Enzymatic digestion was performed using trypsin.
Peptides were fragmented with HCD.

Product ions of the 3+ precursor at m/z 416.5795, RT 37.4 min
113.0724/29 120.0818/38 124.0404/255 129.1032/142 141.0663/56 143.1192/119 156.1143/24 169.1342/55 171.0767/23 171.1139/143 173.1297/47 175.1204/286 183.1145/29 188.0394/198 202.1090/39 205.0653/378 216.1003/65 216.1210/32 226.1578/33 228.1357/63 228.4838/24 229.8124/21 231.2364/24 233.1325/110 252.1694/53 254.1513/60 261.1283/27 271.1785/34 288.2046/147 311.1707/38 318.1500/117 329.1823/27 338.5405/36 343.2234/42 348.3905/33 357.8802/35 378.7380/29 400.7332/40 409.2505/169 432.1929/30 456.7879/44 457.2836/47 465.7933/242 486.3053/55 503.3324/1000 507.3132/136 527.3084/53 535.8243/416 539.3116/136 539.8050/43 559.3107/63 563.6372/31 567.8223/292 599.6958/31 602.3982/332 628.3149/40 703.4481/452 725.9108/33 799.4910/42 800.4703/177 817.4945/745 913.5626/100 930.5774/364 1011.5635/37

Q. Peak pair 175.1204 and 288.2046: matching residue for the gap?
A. Observed 113.0842, residue mass 113.0841, matched to leucine or isoleucine (L/I).

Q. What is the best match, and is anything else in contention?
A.
1. LGM(ox)LNTVSKIR	0.99

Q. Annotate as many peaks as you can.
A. 503.33 [y4], 817.49 [y7], 703.45 [y6], 535.82 [y10-CH4SO++], 205.07 [internal GM(ox)], 930.58 [y8], 602.40 [y5], 567.82 [y10++], 175.12 [y1], 465.79 [y8++], 800.47 [y7-NH3], 409.25 [y7++], 288.20 [y2], 171.11 [b2], 507.31 [y9-CH4SO++], 539.31 [y9++], 143.12 [a2], 318.15 [b3], 233.13 [internal M(ox)L-CO], 216.10 [internal NT], 559.31 [y10-NH3++], 228.14 [internal LN], 254.15 [b3-CH4SO], 486.31 [y4-NH3], 252.17 [y4++], 457.28 [y8-NH3++], 456.79 [y8-H2O++], 343.22 [y6-H2O++], 400.73 [y7-NH3++], 628.31 [b6-H2O], 311.17 [internal LNT-H2O], 271.18 [y2-NH3], 432.19 [internal GM(ox)LN], 329.18 [internal LNT], 261.13 [internal M(ox)L]

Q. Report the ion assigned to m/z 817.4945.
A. m/z 817.4945 = y7; the last 7 residues (NTVSKIR), charge 1+.

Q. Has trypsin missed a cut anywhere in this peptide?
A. Missed cleavage count: 1; located after K9.

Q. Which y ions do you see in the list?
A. y1, y2, y4, y5, y6, y7, y8, y9 and y10.